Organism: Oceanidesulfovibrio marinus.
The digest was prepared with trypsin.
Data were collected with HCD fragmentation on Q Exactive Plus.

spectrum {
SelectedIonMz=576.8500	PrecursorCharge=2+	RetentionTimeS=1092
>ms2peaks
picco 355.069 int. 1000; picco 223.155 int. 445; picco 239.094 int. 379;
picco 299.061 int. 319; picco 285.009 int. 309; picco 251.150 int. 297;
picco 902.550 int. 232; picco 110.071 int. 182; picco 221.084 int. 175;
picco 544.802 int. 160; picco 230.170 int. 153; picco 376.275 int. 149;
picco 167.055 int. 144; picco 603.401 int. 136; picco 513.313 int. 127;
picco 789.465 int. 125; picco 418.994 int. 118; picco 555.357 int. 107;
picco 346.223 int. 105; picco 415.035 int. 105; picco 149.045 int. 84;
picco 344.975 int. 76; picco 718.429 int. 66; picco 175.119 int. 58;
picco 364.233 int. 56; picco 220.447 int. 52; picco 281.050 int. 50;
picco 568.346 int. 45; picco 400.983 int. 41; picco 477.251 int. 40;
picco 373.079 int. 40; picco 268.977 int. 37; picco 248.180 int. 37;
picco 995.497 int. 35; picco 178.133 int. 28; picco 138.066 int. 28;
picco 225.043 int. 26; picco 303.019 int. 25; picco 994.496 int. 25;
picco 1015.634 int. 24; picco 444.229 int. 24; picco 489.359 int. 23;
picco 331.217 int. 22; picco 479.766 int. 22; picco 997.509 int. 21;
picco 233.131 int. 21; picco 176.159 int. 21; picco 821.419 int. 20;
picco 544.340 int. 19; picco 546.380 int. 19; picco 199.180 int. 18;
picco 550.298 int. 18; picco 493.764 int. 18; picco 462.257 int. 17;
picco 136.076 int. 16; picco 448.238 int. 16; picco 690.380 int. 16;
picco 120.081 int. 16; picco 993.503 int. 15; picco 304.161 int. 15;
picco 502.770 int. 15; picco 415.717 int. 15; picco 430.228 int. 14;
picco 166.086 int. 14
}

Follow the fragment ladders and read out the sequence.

The precursor m/z of 576.8500 at charge 2+ translates to a neutral mass of 1151.685 Da.

y ladder (C-terminus first), start = water + proton (19.018):
y1 376.275: +357.257 = K(+229.16)
y2 489.359: +113.084 = L/I
y3 546.380: +57.021 = G
y4 603.401: +57.021 = G
y5 718.429: +115.028 = D
y6 789.465: +71.036 = A
y7 902.550: +113.085 = L/I
y8 1015.634: +113.084 = L/I
From: last y ion; to: whole peptide (MH+); difference: 137.06 = H

b series, read from the N-terminus, starting from a proton (1.007):
b2 251.150: +250.143 = a gap consistent with H + L/I
b3 364.233: +113.083 = L/I
b? 550.298: +186.065 = a gap consistent with W, or A + D, or E + G

The match is HIIADGGIK(+229.16) (calculated mass 1151.687 Da). The mass differences alone cannot distinguish L from I.

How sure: confident
Assigned peaks:
376.275  y1
489.359  y2
546.380  y3
603.401  y4
718.429  y5
789.465  y6
902.550  y7
1015.634  y8
251.150  b2
364.233  b3
550.298  b5
304.161  b6++
346.223  b3-H2O
223.155  a2
110.071  immonium H
230.170  tag ion